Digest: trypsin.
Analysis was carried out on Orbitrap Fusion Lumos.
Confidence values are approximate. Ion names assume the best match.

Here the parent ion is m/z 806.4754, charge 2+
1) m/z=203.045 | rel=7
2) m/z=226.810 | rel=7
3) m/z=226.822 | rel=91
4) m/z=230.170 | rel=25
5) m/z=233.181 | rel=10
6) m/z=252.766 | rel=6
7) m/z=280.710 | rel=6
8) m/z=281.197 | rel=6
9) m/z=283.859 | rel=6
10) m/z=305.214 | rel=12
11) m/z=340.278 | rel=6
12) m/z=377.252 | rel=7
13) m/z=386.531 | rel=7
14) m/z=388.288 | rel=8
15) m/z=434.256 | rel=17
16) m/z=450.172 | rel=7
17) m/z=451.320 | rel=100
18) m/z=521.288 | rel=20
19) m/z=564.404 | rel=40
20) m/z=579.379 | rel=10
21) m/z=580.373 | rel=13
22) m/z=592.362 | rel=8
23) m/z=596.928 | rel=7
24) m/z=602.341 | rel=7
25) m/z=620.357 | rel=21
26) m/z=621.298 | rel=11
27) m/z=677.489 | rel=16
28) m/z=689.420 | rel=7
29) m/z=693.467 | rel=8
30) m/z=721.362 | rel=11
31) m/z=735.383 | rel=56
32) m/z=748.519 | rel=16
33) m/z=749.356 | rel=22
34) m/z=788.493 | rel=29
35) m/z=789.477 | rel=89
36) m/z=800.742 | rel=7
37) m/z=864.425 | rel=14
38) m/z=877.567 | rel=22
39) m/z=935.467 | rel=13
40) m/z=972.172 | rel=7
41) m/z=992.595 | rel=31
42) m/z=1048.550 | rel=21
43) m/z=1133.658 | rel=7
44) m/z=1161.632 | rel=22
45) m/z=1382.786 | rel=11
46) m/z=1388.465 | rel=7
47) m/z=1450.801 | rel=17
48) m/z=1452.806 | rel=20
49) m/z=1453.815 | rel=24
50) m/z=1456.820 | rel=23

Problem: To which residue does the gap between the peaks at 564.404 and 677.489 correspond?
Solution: The gap amounts to 113.085; the matching residue is leucine or isoleucine (L/I) at residue mass 113.084.

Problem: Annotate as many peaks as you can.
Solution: intact tag at 305.214; b1 at 434.256; y1 at 451.320; b2 at 521.288; y2 at 564.404; a3 at 592.362; b3-H2O at 602.341; b3 at 620.357; y3 at 677.489; b4 at 735.383; y4 at 748.519; b5 at 864.425; y5 at 877.567; b6 at 935.467; y6 at 992.595; b7 at 1048.550; b8 at 1161.632

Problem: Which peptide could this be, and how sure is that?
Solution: (+304.21)-ESVN(+0.98)EALIK(+304.21) (prob. 0.99)

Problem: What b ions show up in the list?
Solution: b1, b2, b3, b4, b5, b6, b7 and b8.

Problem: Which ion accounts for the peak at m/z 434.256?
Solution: The ion b1 gives the peak at m/z 434.256; it corresponds to the first residue (E), charge 1+.

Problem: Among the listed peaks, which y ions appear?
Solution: y1, y2, y3, y4, y5 and y6.

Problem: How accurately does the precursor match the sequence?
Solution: The calculated m/z comes out at 806.4761, for an error of -0.9 ppm.